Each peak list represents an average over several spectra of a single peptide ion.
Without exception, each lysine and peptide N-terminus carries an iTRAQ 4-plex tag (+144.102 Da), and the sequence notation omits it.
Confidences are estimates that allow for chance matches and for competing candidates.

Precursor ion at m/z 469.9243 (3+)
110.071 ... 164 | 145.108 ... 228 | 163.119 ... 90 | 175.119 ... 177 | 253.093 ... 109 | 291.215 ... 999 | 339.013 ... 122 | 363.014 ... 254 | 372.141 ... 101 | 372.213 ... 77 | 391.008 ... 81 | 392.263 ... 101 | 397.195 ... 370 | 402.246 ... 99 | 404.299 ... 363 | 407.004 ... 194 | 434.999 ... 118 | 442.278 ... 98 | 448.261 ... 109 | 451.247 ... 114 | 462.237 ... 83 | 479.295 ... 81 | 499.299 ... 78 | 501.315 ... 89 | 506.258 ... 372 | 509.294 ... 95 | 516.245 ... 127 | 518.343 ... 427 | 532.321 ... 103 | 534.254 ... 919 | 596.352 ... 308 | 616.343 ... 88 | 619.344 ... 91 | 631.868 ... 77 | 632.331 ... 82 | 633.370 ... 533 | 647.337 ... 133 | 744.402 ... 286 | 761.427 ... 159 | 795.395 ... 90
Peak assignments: 291.215 -> y1, 404.299 -> y2, 518.343 -> y3, 633.370 -> y4, 761.427 -> y5, 397.195 -> b2, 534.254 -> b3, 647.337 -> b4, 501.315 -> y3-NH3, 616.343 -> y4-NH3, 744.402 -> y5-NH3, 372.213 -> y5-H2O²⁺, 516.245 -> b3-H2O, 506.258 -> a3, 619.344 -> a4, 253.093 -> int. DH, 110.071 -> H immonium, 145.108 -> whole tag
Best hit: HDHIQDNIK
Est. probability: 0.99
PTMs: only the fixed ones | Calculated mass: 1406.7510 Da | Matched intensity: 68% | Backbone bonds with an ion: 7 of 8 | Order not fixed by the main ion series: H1-D2

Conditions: This sample is of Plasmodium falciparum origin. How were the ions fragmented? By HCD.